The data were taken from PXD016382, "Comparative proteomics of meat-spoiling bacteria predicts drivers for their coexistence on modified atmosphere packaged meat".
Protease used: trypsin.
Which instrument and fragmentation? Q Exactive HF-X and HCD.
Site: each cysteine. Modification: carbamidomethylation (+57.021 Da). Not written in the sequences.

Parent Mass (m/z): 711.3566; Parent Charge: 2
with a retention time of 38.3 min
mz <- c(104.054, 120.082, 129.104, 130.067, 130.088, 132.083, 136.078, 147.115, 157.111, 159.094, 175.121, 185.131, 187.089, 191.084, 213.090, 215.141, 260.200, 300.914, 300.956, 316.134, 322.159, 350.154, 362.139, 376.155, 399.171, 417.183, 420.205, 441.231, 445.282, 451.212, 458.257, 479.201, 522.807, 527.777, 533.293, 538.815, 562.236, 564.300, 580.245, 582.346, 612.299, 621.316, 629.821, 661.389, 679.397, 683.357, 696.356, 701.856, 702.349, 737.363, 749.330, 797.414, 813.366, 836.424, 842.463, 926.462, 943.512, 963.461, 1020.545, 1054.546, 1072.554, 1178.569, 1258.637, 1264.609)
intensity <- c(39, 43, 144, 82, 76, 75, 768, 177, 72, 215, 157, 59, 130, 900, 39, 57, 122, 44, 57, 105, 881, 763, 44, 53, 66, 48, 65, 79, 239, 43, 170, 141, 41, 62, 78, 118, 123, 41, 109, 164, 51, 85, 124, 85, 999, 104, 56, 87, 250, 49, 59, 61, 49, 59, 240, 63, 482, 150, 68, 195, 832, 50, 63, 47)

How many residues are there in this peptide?
Length: 11 residues.

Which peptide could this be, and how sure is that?
YWETYPHGQLK (near certain)

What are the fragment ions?
679.40: y6
322.16: a2
1072.55: y9
136.08: imm. Y
350.15: b2
943.51: y8
702.35: precursor-H2O++
842.46: y7
445.28: y4
159.09: imm. W
1054.55: y9-H2O
147.12: y1
582.35: y5
129.10: y1-H2O
479.20: b3
629.82: y10++
562.24: b4-H2O
260.20: y2
580.25: b4
316.13: WE internal
533.29: PHGQL internal
130.09: y1-NH3
399.17: WET-H2O internal
420.21: PHGQ internal
1258.64: y10
527.78: y9-H2O++
417.18: WET internal